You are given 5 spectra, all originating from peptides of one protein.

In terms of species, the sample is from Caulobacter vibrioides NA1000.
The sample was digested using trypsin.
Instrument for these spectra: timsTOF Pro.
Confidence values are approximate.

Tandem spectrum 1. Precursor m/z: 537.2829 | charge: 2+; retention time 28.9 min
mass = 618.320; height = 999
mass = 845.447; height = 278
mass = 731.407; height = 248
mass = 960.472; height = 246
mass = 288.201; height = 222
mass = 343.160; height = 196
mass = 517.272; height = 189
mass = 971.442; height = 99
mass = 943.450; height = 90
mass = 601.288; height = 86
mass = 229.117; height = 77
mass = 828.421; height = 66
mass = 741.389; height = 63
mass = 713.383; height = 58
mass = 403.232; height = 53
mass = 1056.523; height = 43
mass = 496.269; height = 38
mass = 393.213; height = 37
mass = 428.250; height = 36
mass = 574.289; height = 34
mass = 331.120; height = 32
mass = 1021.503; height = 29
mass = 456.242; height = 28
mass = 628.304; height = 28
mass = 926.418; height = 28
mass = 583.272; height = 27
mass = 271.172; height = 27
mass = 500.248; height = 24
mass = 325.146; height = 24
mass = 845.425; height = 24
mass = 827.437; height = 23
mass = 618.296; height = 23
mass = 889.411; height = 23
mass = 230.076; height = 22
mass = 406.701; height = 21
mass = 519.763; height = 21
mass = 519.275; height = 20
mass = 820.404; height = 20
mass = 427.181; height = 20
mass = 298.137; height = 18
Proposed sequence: LDNITNDLR [almost certain]
Peak annotations:
mass = 618.320; height = 999; label = y5
mass = 845.447; height = 278; label = y7
mass = 731.407; height = 248; label = y6
mass = 960.472; height = 246; label = y8
mass = 288.201; height = 222; label = y2
mass = 343.160; height = 196; label = b3
mass = 517.272; height = 189; label = y4
mass = 971.442; height = 99; label = ?
mass = 943.450; height = 90; label = y8-NH3
mass = 601.288; height = 86; label = y5-NH3
mass = 229.117; height = 77; label = b2
mass = 828.421; height = 66; label = y7-NH3
mass = 741.389; height = 63; label = ?
mass = 713.383; height = 58; label = y6-H2O
mass = 403.232; height = 53; label = y3
mass = 1056.523; height = 43; label = ?
mass = 496.269; height = 38; label = ?
mass = 393.213; height = 37; label = ?
mass = 428.250; height = 36; label = a4
mass = 574.289; height = 34; label = ?
mass = 331.120; height = 32; label = ?
mass = 1021.503; height = 29; label = ?
mass = 456.242; height = 28; label = b4
mass = 628.304; height = 28; label = ?
mass = 926.418; height = 28; label = ?
mass = 583.272; height = 27; label = ?
mass = 271.172; height = 27; label = y2-NH3
mass = 500.248; height = 24; label = y4-NH3
mass = 325.146; height = 24; label = b3-H2O
mass = 845.425; height = 24; label = ?
mass = 827.437; height = 23; label = y7-H2O
mass = 618.296; height = 23; label = ?
mass = 889.411; height = 23; label = ?
mass = 230.076; height = 22; label = internal DN
mass = 406.701; height = 21; label = ?
mass = 519.763; height = 21; label = ?
mass = 519.275; height = 20; label = ?
mass = 820.404; height = 20; label = ?
mass = 427.181; height = 20; label = ?
mass = 298.137; height = 18; label = ?

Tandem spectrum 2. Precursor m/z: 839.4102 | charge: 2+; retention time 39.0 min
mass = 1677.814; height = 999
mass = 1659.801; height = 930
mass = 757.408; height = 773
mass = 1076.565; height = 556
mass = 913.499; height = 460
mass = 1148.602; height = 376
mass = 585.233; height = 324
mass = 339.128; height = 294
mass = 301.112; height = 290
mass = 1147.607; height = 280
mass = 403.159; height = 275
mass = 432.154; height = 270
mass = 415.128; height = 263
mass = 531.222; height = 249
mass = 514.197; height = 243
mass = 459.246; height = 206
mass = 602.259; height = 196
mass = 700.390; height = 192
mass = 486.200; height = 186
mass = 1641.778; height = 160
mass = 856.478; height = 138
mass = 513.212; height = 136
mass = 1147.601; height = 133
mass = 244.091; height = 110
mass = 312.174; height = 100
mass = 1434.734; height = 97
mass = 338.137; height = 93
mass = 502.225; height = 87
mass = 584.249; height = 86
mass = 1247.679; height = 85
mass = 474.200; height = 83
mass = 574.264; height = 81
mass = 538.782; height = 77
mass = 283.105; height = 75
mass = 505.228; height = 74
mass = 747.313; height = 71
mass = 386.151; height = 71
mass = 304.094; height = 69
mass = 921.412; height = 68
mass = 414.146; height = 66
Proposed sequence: QDGMVAYGVGGALFHR [almost certain]
Peak annotations:
mass = 1677.814; height = 999; label = precursor
mass = 1659.801; height = 930; label = ?
mass = 757.408; height = 773; label = y7
mass = 1076.565; height = 556; label = y10
mass = 913.499; height = 460; label = y9
mass = 1148.602; height = 376; label = ?
mass = 585.233; height = 324; label = b6-NH3
mass = 339.128; height = 294; label = ?
mass = 301.112; height = 290; label = b3
mass = 1147.607; height = 280; label = ?
mass = 403.159; height = 275; label = ?
mass = 432.154; height = 270; label = b4
mass = 415.128; height = 263; label = b4-NH3
mass = 531.222; height = 249; label = b5
mass = 514.197; height = 243; label = b5-NH3
mass = 459.246; height = 206; label = y3
mass = 602.259; height = 196; label = b6
mass = 700.390; height = 192; label = y6
mass = 486.200; height = 186; label = ?
mass = 1641.778; height = 160; label = ?
mass = 856.478; height = 138; label = y8
mass = 513.212; height = 136; label = b5-H2O
mass = 1147.601; height = 133; label = y11
mass = 244.091; height = 110; label = b2
mass = 312.174; height = 100; label = y2
mass = 1434.734; height = 97; label = y14
mass = 338.137; height = 93; label = ?
mass = 502.225; height = 87; label = ?
mass = 584.249; height = 86; label = b6-H2O
mass = 1247.679; height = 85; label = ?
mass = 474.200; height = 83; label = ?
mass = 574.264; height = 81; label = a6
mass = 538.782; height = 77; label = y10^2+
mass = 283.105; height = 75; label = b3-H2O
mass = 505.228; height = 74; label = ?
mass = 747.313; height = 71; label = b7-H2O
mass = 386.151; height = 71; label = ?
mass = 304.094; height = 69; label = internal DGM
mass = 921.412; height = 68; label = b9
mass = 414.146; height = 66; label = b4-H2O

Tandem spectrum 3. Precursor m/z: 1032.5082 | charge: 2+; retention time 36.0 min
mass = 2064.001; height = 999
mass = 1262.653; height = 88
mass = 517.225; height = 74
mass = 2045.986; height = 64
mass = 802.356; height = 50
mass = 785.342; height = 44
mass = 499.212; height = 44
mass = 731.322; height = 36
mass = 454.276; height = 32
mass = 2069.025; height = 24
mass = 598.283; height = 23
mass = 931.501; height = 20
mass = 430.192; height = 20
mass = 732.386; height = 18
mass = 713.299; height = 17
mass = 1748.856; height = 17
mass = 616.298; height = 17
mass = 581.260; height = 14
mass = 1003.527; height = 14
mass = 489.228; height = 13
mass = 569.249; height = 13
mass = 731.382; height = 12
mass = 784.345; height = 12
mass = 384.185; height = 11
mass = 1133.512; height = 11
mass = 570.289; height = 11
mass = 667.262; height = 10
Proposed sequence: DVTNSVDAPYASINYHIGK [almost certain]
Peak annotations:
mass = 2064.001; height = 999; label = precursor
mass = 1262.653; height = 88; label = y11
mass = 517.225; height = 74; label = b5
mass = 2045.986; height = 64; label = ?
mass = 802.356; height = 50; label = b8
mass = 785.342; height = 44; label = ?
mass = 499.212; height = 44; label = b5-H2O
mass = 731.322; height = 36; label = b7
mass = 454.276; height = 32; label = y4
mass = 2069.025; height = 24; label = ?
mass = 598.283; height = 23; label = b6-H2O
mass = 931.501; height = 20; label = y8
mass = 430.192; height = 20; label = b4
mass = 732.386; height = 18; label = ?
mass = 713.299; height = 17; label = ?
mass = 1748.856; height = 17; label = y16
mass = 616.298; height = 17; label = b6
mass = 581.260; height = 14; label = ?
mass = 1003.527; height = 14; label = ?
mass = 489.228; height = 13; label = a5
mass = 569.249; height = 13; label = ?
mass = 731.382; height = 12; label = y6
mass = 784.345; height = 12; label = b8-H2O
mass = 384.185; height = 11; label = ?
mass = 1133.512; height = 11; label = b11
mass = 570.289; height = 11; label = ?
mass = 667.262; height = 10; label = ?

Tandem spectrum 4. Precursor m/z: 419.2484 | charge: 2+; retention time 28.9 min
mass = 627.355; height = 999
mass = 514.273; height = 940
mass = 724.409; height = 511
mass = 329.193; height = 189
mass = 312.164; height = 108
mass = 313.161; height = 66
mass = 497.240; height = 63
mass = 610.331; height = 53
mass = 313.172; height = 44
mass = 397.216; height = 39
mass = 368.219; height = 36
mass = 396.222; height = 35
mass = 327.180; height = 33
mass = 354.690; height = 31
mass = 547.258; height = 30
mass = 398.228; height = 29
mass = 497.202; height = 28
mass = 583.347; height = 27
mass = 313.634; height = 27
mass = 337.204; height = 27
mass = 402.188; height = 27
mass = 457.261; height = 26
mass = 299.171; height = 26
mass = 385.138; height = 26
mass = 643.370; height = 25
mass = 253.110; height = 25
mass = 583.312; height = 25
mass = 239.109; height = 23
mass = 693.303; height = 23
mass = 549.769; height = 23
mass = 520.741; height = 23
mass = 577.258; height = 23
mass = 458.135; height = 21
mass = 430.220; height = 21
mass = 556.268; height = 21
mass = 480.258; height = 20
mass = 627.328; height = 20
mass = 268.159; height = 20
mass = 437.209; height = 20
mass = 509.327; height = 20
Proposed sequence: LPLGQPGR [almost certain]
Peak annotations:
mass = 627.355; height = 999; label = y6
mass = 514.273; height = 940; label = y5
mass = 724.409; height = 511; label = y7
mass = 329.193; height = 189; label = y3
mass = 312.164; height = 108; label = y3-NH3
mass = 313.161; height = 66; label = ?
mass = 497.240; height = 63; label = y5-NH3
mass = 610.331; height = 53; label = y6-NH3
mass = 313.172; height = 44; label = ?
mass = 397.216; height = 39; label = ?
mass = 368.219; height = 36; label = ?
mass = 396.222; height = 35; label = internal PLGQ
mass = 327.180; height = 33; label = ?
mass = 354.690; height = 31; label = ?
mass = 547.258; height = 30; label = ?
mass = 398.228; height = 29; label = ?
mass = 497.202; height = 28; label = ?
mass = 583.347; height = 27; label = ?
mass = 313.634; height = 27; label = ?
mass = 337.204; height = 27; label = ?
mass = 402.188; height = 27; label = ?
mass = 457.261; height = 26; label = ?
mass = 299.171; height = 26; label = internal LGQ
mass = 385.138; height = 26; label = ?
mass = 643.370; height = 25; label = ?
mass = 253.110; height = 25; label = ?
mass = 583.312; height = 25; label = ?
mass = 239.109; height = 23; label = ?
mass = 693.303; height = 23; label = ?
mass = 549.769; height = 23; label = ?
mass = 520.741; height = 23; label = ?
mass = 577.258; height = 23; label = ?
mass = 458.135; height = 21; label = ?
mass = 430.220; height = 21; label = ?
mass = 556.268; height = 21; label = ?
mass = 480.258; height = 20; label = ?
mass = 627.328; height = 20; label = ?
mass = 268.159; height = 20; label = ?
mass = 437.209; height = 20; label = ?
mass = 509.327; height = 20; label = ?

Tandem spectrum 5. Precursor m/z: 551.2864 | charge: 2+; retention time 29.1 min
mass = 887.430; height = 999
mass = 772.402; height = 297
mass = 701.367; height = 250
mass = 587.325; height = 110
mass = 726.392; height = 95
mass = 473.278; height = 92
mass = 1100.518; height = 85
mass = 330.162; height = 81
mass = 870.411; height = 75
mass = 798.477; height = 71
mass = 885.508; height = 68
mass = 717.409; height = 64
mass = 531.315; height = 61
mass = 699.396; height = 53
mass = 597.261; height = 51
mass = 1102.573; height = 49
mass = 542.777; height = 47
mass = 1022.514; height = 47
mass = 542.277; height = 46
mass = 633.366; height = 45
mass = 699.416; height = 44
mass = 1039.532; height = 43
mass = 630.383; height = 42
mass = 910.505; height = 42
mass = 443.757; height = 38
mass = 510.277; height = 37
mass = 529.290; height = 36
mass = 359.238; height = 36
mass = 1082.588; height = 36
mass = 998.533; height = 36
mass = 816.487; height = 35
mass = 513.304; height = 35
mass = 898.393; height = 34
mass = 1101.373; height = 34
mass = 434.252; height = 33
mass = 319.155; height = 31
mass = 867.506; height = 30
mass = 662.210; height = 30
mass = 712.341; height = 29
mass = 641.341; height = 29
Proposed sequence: TLDANNNIAR [almost certain]
Peak annotations:
mass = 887.430; height = 999; label = y8
mass = 772.402; height = 297; label = y7
mass = 701.367; height = 250; label = y6
mass = 587.325; height = 110; label = y5
mass = 726.392; height = 95; label = ?
mass = 473.278; height = 92; label = y4
mass = 1100.518; height = 85; label = ?
mass = 330.162; height = 81; label = b3
mass = 870.411; height = 75; label = y8-NH3
mass = 798.477; height = 71; label = ?
mass = 885.508; height = 68; label = ?
mass = 717.409; height = 64; label = ?
mass = 531.315; height = 61; label = ?
mass = 699.396; height = 53; label = ?
mass = 597.261; height = 51; label = ?
mass = 1102.573; height = 49; label = ?
mass = 542.777; height = 47; label = precursor-NH3^2+
mass = 1022.514; height = 47; label = ?
mass = 542.277; height = 46; label = precursor-H2O^2+
mass = 633.366; height = 45; label = ?
mass = 699.416; height = 44; label = ?
mass = 1039.532; height = 43; label = ?
mass = 630.383; height = 42; label = ?
mass = 910.505; height = 42; label = ?
mass = 443.757; height = 38; label = ?
mass = 510.277; height = 37; label = ?
mass = 529.290; height = 36; label = ?
mass = 359.238; height = 36; label = y3
mass = 1082.588; height = 36; label = ?
mass = 998.533; height = 36; label = ?
mass = 816.487; height = 35; label = ?
mass = 513.304; height = 35; label = ?
mass = 898.393; height = 34; label = ?
mass = 1101.373; height = 34; label = ?
mass = 434.252; height = 33; label = ?
mass = 319.155; height = 31; label = ?
mass = 867.506; height = 30; label = ?
mass = 662.210; height = 30; label = ?
mass = 712.341; height = 29; label = ?
mass = 641.341; height = 29; label = ?

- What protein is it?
  TonB-dependent receptor (CCNA_03248, A0A0H3CB68).

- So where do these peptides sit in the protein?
  TLDANNNIAR (305-314), LDNITNDLR (416-424), QDGMVAYGVGGALFHR (483-498), DVTNSVDAPYASINYHIGK (501-519), LPLGQPGR (570-577).

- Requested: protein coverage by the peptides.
  Together they cover 62 out of 837 residues (7%).